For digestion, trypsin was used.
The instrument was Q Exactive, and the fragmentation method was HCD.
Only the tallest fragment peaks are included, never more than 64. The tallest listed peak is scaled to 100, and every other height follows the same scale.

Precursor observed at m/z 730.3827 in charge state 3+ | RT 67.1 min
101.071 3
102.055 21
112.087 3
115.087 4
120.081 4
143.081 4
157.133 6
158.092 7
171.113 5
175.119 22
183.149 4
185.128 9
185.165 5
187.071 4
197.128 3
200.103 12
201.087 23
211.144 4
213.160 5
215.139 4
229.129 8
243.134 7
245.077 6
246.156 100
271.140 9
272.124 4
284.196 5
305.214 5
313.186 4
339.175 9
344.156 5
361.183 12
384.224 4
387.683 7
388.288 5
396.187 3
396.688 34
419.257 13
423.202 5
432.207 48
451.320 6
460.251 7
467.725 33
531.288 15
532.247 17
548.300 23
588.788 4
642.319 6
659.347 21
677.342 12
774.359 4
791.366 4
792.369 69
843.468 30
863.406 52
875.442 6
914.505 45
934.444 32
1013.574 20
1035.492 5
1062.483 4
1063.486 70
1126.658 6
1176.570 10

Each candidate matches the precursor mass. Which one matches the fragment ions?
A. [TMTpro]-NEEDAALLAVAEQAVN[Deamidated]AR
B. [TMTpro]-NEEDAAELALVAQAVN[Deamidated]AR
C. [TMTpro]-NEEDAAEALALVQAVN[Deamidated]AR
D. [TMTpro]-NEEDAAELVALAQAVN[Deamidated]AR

Candidate D, [TMTpro]-NEEDAAELVALAQAVN[Deamidated]AR. Looking at matched b and y ions, we get 12 for A, 16 for B, 14 for C and 18 for D.

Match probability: 0.99
Interpreted peaks: imm(Q) 101.07, imm(E) 102.06, imm(R-NH3) 112.09, int(AA-CO) 115.09, int(AA) 143.08, int(AL-CO) 157.13, y_1-NH3 158.09, int(VA) 171.11, y_1 175.12, int(AL) 185.13, int(LV-CO) 185.17, int(DA) 187.07, int(AQ) 200.10, int(AE) 201.09, int(LV) 213.16, int(EL-CO) 215.14, y_2-NH3 229.13, int(EL) 243.13, int(ED) 245.08, y_2 246.16, int(AQA) 271.14, int(AAE) 272.12, int(LVA) 284.20, whole tag 305.21, int(LAQ) 313.19, y_3-NH3 344.16, y_3 361.18, int(ALAQ) 384.22, b_1 419.26, y_4 460.25, y_5 531.29, b_2 548.30, y_6-NH3 642.32, y_6 659.35, b_3 677.34, b_4-H2O 774.36, b_4 792.37, y_8 843.47, b_5 863.41, y_9 914.51, b_6 934.44, y_10 1013.57, a_7 1035.49, b_7 1063.49, y_11 1126.66, b_8 1176.57